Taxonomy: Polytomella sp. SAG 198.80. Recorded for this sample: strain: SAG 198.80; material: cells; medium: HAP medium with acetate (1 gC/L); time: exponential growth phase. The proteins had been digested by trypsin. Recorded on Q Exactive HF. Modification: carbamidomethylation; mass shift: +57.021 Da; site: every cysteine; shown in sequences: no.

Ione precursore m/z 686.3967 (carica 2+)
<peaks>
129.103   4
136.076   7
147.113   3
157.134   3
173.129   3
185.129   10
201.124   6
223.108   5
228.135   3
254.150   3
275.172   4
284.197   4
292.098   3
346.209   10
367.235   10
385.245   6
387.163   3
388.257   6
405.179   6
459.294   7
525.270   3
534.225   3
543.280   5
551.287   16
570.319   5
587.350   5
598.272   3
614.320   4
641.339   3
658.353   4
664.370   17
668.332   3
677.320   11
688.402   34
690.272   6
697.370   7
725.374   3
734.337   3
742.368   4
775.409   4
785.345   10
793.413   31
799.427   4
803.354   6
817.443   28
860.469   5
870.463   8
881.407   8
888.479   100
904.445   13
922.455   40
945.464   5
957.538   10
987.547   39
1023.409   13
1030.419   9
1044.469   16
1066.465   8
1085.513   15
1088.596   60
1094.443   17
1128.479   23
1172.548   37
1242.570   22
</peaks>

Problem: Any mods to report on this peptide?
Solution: No modification to report.

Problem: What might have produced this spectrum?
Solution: LAVTVAETQLAGAK
Probability correct: 99%
Alternative assignments: none found

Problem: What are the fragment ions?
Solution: {"y1-H2O": 129.10, "y1": 147.11, "a2": 157.13, "b2": 185.13, "y2-NH3": 201.12, "y3": 275.17, "b3": 284.20, "y4": 346.21, "b4-H2O": 367.24, "b4": 385.25, "y5": 459.29, "y6": 587.35, "y7": 688.40, "y8-H2O": 799.43, "y8": 817.44, "y9-H2O": 870.46, "y9": 888.48, "y10": 987.55, "y11": 1088.60}

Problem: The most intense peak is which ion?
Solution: The ion at m/z 888.479 is y9, corresponding to the last 9 residues (AETQLAGAK), charge 1+.

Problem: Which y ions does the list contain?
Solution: y1, y3, y4, y5, y6, y7, y8, y9, y10 and y11.

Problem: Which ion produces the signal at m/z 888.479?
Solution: m/z 888.479 corresponds to y9, i.e. the last 9 residues (AETQLAGAK), charge 1+.